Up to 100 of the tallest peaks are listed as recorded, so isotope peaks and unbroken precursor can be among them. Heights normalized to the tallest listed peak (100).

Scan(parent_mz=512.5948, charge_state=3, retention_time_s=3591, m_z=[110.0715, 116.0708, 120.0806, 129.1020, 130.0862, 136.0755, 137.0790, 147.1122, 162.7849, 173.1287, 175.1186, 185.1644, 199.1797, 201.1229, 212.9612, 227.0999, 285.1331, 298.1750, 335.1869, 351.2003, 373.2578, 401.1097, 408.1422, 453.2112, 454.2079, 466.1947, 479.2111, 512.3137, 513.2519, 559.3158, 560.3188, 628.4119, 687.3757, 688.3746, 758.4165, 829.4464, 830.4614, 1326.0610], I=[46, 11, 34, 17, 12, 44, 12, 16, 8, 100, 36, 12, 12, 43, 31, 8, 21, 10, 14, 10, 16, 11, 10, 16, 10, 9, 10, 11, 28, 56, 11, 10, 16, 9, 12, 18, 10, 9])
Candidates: {"SLYDEVAAQGEVVR": "99%"}
Elemental formula: C66H106N18O24; Error: -0.1 ppm; Intensity explained: 53%; Bond coverage: 8 of 13; Protein's organism: Bos taurus; Observed mass: 1534.763 Da; Residues the ladder does not order: S1-L2, Y3-D4, E5-V6, G10-E11
Annotated peaks: 175.12 -> y1, 373.26 -> y3, 559.32 -> y5, 687.38 -> y6, 758.42 -> y7, 829.45 -> y8, 201.12 -> b2, 479.21 -> b4, 335.19 -> y6-18(2+), 173.13 -> a2, 408.14 -> int YDE, 136.08 -> imm Y, 137.08 -> imm Y M+1, 560.32 -> y5 M+1, 688.37 -> y6 M+1

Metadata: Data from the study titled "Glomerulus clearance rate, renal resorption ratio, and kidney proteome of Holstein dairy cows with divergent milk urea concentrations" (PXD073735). Sampled organism(s): Bos taurus. Experimental condition: strain: German Holstein; material: kidney cortex and medulla; medium: total mixed ration, 15% crude protein. Protease for the digest: trypsin. Instrument: Q Exactive HF.